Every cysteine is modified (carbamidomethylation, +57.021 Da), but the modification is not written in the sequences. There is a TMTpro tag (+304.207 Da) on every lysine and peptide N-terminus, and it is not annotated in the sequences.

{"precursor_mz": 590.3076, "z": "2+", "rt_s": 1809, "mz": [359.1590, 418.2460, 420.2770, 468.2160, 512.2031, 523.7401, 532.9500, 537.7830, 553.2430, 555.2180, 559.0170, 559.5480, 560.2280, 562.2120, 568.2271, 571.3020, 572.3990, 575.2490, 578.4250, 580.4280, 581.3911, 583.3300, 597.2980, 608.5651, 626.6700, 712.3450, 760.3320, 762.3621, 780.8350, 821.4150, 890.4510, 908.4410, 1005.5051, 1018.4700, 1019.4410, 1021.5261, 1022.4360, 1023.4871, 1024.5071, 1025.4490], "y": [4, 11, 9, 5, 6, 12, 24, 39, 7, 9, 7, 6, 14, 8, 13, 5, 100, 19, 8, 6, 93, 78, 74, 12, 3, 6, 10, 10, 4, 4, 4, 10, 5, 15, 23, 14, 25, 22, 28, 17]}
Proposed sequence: YDTHSPR
Assignment confidence: 90%
Molecular formula: C45[13C]7H79N13[15N]2O16
Monoisotopic mass: 1178.6005 Da
Bonds covered: 5 of 6
From protein: D-alanyl-D-alanine carboxypeptidase (KY5_2683c, A0A291Q7J8)
Protein's organism: Streptomyces formicae
Order not fixed by the main ion series: T3-H4
Assignments: 597.30: y5, 712.35: y6, 821.42: b4, 890.45: b5-H2O, 908.44: b5, 1005.51: b6

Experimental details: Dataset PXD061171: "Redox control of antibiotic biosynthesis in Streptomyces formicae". The sample was taken from Streptomyces formicae. Sample conditions: material: whole-cell biomass; medium: SFM agar; time: 5 days growth. The protease here was trypsin. Precursors were fragmented using CID; instrument: Orbitrap Eclipse.